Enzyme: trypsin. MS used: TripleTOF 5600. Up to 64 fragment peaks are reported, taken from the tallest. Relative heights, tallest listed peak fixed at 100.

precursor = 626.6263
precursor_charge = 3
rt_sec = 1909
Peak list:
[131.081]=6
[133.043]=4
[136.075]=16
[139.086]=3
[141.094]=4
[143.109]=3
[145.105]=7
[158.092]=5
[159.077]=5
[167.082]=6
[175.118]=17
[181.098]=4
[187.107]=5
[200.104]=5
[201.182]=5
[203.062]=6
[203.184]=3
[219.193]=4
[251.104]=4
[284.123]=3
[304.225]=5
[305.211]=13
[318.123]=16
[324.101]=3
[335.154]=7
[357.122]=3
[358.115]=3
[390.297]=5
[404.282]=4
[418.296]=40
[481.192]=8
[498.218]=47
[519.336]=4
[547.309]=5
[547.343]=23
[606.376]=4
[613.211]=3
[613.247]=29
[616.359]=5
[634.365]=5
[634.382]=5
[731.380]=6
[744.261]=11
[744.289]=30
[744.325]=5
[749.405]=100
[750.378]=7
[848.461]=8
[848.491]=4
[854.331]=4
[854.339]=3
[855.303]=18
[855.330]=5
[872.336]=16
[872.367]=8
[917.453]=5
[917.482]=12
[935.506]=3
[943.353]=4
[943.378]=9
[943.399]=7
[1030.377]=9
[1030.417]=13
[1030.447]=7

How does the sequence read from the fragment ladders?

Precursor (3+) at m/z 626.6263: neutral mass 1876.857 Da.

From the C-terminus, the y series, with water plus one proton (19.018) as its origin:
y1 175.118: +156.100 = R
y2 335.154: +160.036 = C(+57.02)
y3 498.218: +163.064 = Y
y4 613.247: +115.029 = D
y5 744.289: +131.042 = M
y6 872.336: +128.047 = Q
y7 943.378: +71.042 = A
y8 1030.417: +87.039 = S
From the last y ion up to MH+: 847.45 = an unread stretch

Stepping through the b ions from the N-terminus, beginning from a proton (1.007):
b1 418.296: +417.289 = L/I with the terminal +304.21
b2 547.343: +129.047 = E
b3 634.365: +87.022 = S
b4 749.405: +115.040 = D
b5 848.461: +99.056 = V
b6 935.506: +87.045 = S

We match the spectrum to [iTRAQ8plex]-LESDVSAQMDYC[Carbamidomethyl]R, calculated mass 1876.860 Da. The steps do not tell L from I, so the letters chosen there are not shown by the ladders.

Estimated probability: 0.99
Explained peaks: b4 = 749.405, y3 = 498.218, b1 = 418.296, y5 = 744.289, y4 = 613.247, b2 = 547.343, y6-NH3 = 855.303, y1 = 175.118, y2-NH3 = 318.123, y6 = 872.336, immonium Y = 136.075, y8 = 1030.417, b6-H2O = 917.482, y7 = 943.378, y3-NH3 = 481.192, b5 = 848.461, y2 = 335.154, internal SA-CO = 131.081, b4-H2O = 731.380, internal SA = 159.077, internal AQ = 200.104, b3 = 634.365, b3-H2O = 616.359, y1-NH3 = 158.092, a1 = 390.297, immonium C(cam) = 133.043, a2 = 519.336, y6-H2O = 854.331, a3 = 606.376, b6 = 935.506, internal YC[Carbamidomethyl] = 324.101